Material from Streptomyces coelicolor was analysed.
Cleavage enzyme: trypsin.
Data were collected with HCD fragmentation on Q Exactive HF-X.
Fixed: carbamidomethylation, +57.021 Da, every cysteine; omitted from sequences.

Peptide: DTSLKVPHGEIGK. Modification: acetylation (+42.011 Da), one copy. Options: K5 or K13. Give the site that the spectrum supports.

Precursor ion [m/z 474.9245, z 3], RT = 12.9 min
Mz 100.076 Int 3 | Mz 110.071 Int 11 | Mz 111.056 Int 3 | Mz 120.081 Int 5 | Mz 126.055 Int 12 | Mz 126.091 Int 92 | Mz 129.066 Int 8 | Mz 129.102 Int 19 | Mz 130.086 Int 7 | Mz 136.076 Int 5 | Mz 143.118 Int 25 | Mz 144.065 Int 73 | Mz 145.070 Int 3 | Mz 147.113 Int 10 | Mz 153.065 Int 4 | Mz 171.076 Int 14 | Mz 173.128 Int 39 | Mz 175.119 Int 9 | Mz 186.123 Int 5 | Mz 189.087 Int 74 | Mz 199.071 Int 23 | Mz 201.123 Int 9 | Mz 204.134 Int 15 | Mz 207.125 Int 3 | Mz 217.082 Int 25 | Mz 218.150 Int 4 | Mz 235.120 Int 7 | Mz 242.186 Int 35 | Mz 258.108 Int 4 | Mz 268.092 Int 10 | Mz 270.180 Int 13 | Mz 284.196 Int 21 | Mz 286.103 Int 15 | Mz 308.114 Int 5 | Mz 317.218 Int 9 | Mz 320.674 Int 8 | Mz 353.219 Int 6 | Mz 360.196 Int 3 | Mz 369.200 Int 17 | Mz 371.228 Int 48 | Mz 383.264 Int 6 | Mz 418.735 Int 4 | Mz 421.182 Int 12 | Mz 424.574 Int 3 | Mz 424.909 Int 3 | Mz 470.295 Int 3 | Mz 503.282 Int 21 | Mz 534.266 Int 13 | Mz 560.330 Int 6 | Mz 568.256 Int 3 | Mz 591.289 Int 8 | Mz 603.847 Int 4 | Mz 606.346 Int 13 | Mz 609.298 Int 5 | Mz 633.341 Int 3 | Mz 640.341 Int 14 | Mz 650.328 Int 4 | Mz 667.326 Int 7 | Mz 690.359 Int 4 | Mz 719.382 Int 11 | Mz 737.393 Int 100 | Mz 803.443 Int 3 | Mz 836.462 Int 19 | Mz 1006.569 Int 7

Modification site K5, peptide DTSLK(+42.01)VPHGEIGK. A fit to y5 at 503.282, y7 at 737.393 and y8 at 836.462 is obtained with K5 and not with K13.

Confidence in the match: 0.99
Marked peaks: 737.393 = y7, 126.091 = K(ac)-NH3 immonium, 189.087 = a2, 371.228 = internal SLK(+42.01), 173.128 = internal SL-CO, 242.186 = internal K(+42.01)V-CO, 143.118 = K(ac) immonium, 217.082 = b2, 199.071 = b2-H2O, 503.282 = y5, 284.196 = internal LK(+42.01), 836.462 = y8, 129.102 = y1-H2O, 369.200 = y7²⁺, 204.134 = y2, 286.103 = b3-H2O, 640.341 = y6, 270.180 = internal K(+42.01)V, 534.266 = internal PHGEI, 421.182 = internal PHGE, 110.071 = H immonium, 719.382 = y7-H2O, 147.113 = y1, 317.218 = y3, 201.123 = internal SL, 320.674 = y6²⁺, 591.289 = internal PHGEIG, 1006.569 = y9, 235.120 = internal PH, 130.086 = y1-NH3, 383.264 = internal LK(+42.01)V, 560.330 = y10²⁺, 353.219 = internal SLK(+42.01)-H2O, 186.123 = y2-H2O, 418.735 = y8²⁺, 603.847 = y11²⁺, 470.295 = internal SLK(+42.01)V, 360.196 = y7-H2O²⁺, 207.125 = internal PH-CO